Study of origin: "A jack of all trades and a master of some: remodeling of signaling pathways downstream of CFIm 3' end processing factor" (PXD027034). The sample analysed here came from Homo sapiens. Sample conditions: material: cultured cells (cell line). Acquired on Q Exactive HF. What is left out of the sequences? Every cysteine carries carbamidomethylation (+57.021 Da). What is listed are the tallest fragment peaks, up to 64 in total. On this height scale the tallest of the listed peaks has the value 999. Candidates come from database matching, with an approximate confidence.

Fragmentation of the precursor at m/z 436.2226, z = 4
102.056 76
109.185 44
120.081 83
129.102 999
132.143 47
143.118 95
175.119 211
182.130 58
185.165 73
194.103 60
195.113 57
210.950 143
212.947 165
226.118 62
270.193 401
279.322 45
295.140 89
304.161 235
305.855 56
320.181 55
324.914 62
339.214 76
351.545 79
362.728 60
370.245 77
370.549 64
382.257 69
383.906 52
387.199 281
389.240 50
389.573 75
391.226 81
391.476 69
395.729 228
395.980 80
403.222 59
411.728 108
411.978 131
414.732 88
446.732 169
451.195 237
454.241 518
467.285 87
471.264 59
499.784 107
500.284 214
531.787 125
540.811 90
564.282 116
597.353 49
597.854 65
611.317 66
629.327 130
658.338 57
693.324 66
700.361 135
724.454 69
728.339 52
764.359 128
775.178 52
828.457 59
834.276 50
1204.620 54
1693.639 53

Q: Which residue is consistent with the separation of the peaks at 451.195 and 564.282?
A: With a residue mass of 113.084, leucine or isoleucine (L/I) matches the gap of 113.087.

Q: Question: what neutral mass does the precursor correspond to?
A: Take the m/z, subtract 1.00728, multiply what remains by 4, and you get 1740.861 Da.

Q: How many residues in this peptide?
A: Number of residues: 14.

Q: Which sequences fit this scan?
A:
1. RLS[Phospho]DKGLKAELM[Oxidation]ER, probability 99%

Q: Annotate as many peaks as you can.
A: 102.06 is immonium E, 175.12 is y1, 270.19 is b2, 304.16 is y2, 320.18 is b6-H3PO4++, 339.21 is b3-H3PO4, 370.25 is int. GLKA, 387.20 is y3-CH4SO, 411.73 is precursor-H3PO4++++, 411.98 is precursor-H3PO4++++ isotope, 414.73 is y7-CH4SO++, 446.73 is y7++, 451.20 is y3, 454.24 is b4-H3PO4, 499.78 is y9-CH4SO++, 500.28 is y4-CH4SO, 531.79 is y9++, 540.81 is b10-H3PO4++, 564.28 is y4, 597.35 is b11-H3PO4++, 597.85 is b11-H3PO4++ isotope, 629.33 is y5-CH4SO, 693.32 is y5, 700.36 is y6-CH4SO, 764.36 is y6, 828.46 is y7-CH4SO

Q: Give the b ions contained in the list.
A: b2.

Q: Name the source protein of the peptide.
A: Heterogeneous nuclear ribonucleoprotein U (HNRNPU, Q00839), residues 24 to 37.

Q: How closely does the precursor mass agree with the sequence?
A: Calc. m/z 436.2221, error +1.1 ppm.

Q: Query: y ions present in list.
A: y1, y2, y3, y4, y5, y6, y7 and y9.